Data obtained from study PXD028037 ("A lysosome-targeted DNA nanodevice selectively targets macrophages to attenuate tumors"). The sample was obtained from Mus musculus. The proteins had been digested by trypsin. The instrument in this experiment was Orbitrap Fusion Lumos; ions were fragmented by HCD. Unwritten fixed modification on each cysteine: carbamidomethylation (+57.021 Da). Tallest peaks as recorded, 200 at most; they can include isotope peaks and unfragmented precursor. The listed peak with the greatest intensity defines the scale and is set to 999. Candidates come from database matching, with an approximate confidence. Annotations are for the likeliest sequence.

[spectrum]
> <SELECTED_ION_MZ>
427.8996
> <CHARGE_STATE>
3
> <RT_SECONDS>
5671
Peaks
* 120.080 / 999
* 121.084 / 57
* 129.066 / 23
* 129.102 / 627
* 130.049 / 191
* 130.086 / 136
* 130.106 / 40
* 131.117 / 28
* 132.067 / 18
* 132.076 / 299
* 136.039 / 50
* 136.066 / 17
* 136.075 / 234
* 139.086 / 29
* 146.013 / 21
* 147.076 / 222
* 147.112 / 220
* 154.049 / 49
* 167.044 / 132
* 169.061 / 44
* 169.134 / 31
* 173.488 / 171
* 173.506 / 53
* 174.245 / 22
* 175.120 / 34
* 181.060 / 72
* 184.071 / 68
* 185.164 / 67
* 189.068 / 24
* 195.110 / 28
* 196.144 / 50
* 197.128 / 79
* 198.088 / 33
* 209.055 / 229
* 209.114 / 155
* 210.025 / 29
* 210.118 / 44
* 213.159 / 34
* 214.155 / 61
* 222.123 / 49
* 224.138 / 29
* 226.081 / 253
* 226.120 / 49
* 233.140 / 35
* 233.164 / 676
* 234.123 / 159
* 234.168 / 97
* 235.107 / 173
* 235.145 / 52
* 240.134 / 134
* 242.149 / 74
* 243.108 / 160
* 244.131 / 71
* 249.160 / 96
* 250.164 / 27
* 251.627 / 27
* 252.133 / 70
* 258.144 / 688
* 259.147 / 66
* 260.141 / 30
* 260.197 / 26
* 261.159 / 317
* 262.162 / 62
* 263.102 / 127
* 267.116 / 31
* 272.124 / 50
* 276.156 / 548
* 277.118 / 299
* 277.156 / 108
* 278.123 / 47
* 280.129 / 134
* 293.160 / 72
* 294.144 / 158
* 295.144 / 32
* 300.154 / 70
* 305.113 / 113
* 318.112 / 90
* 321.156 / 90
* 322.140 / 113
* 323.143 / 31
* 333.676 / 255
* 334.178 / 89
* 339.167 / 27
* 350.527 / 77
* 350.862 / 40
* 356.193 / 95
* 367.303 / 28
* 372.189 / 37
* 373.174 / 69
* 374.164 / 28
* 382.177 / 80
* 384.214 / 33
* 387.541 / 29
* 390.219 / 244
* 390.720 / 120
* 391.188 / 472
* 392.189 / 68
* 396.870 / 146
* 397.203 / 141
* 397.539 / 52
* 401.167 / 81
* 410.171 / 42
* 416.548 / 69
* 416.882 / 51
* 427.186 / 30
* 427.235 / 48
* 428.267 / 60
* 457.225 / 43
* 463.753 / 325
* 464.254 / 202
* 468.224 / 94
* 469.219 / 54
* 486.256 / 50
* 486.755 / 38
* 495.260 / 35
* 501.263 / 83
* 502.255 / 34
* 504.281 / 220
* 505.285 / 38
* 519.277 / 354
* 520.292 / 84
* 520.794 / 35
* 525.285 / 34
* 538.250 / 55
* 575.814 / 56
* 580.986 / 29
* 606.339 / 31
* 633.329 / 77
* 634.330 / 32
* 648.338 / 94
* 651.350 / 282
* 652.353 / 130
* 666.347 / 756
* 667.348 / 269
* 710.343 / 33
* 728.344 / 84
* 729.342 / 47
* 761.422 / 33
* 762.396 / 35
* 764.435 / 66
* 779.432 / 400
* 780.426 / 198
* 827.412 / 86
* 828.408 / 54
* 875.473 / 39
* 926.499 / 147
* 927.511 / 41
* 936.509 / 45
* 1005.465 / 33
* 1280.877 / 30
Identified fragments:
120.080	imm. F
121.084	imm. F 13C
129.102	y1-H2O
130.086	y1-NH3
130.106	y1-H2O 13C
147.112	y1
214.155	internal QL-CO
226.081	b2-NH3
233.164	internal LF-CO
234.168	internal LF-CO 13C
242.149	internal QL
243.108	b2
244.131	internal KD
251.627	y4-NH3^2
258.144	y2-H2O
259.147	y2-H2O 13C
260.141	y4^2
261.159	internal LF
262.162	internal LF 13C
276.156	y2
333.676	y5^2
334.178	y5^2 13C
339.167	b3-NH3
356.193	b3
373.174	y3-H2O
390.219	y6^2
390.720	y6^2 13C
463.753	y7^2
464.254	y7^2 13C
495.260	b8-NH3^2
501.263	y4-H2O
502.255	y4-NH3
504.281	internal LFKD
505.285	internal LFKD 13C
519.277	y4
520.292	y8^2
520.794	y8^2 13C
575.814	y9-NH3^2
648.338	y5-H2O
666.347	y5
667.348	y5 13C
761.422	y6-H2O
762.396	y6-NH3
779.432	y6
926.499	y7
927.511	y7 13C
Candidate: NQLFLFKDEK
Probability correct: 99%
Other possibilities: none
Mods: none | Molecular formula: C60H92N14O17 | Precursor error: +0.4 ppm | Share of listed intensity explained: 53% | Bond coverage: 7 of 9 | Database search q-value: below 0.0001 | Precursor neutral mass: 1280.677 Da | Stretches of unproven order: N1-Q2, K7-D8